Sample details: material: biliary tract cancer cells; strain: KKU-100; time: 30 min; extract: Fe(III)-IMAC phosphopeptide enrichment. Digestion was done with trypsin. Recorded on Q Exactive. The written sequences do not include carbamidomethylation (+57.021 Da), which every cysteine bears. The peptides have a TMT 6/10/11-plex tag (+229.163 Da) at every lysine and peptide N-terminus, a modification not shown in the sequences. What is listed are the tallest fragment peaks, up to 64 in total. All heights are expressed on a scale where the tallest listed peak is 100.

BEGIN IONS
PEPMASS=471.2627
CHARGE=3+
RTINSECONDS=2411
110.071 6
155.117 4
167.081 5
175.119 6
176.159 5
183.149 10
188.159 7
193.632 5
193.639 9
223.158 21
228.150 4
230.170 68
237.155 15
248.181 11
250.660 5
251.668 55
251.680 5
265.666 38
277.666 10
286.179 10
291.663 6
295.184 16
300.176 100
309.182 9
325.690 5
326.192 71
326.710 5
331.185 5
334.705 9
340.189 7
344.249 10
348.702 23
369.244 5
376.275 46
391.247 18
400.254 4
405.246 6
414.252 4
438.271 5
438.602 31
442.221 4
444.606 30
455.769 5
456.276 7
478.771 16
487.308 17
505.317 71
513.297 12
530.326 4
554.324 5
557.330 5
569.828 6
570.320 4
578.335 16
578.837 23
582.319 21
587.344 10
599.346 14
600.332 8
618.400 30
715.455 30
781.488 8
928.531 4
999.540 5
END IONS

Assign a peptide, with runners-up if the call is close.
RSGS[+79.9663]PLEK
Confidence: confident

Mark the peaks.
376.28 is y1; 505.32 is y2; 618.40 is y3; 715.46 is y4; 193.64 is b1(2+); 237.16 is b2(2+); 530.33 is b3; 265.67 is b3(2+); 487.31 is y2-H2O; 928.53 is y7-H3PO4; 456.28 is b2-NH3; 228.15 is b2-H2O(2+); 513.30 is b3-NH3; 599.35 is b4-H3PO4; 300.18 is b4-H3PO4(2+); 348.70 is b5-H3PO4(2+); 405.25 is b6-H3PO4(2+); 438.60 is prec-H3PO4(3+); 340.19 is internal PLE; 230.17 is tag ion

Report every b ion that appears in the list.
b1, b2 and b3.

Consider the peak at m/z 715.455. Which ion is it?
m/z 715.455: y4, the last 4 residues (PLEK), charge 1+.

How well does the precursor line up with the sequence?
That is an error of +1.8 ppm, since the calculated m/z is 471.2619.